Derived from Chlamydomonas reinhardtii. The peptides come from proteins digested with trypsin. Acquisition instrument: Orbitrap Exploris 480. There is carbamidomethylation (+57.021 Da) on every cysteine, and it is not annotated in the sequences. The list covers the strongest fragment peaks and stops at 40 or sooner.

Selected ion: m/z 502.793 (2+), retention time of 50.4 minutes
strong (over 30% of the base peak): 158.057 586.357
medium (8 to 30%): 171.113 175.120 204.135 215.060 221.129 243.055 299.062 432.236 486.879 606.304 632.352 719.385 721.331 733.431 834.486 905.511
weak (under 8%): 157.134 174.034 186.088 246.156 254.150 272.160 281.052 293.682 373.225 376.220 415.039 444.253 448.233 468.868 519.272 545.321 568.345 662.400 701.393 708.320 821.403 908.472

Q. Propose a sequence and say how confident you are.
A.
1) VATFPLTQK: 99%

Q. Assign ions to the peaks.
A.
376.220	y3
586.357	y5
293.682	y5^2
733.431	y6
905.511	y8
171.113	b2
272.160	b3
568.345	y5-H2O
444.253	y8-H2O^2
254.150	b3-H2O

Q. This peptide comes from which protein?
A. Inner membrane ALBINO3-like protein 2, chloroplastic (ALB3.2, Q8LKI3), residues 114 to 122.

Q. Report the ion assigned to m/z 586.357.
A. m/z 586.357: y5, the last 5 residues (PLTQK), charge 1+.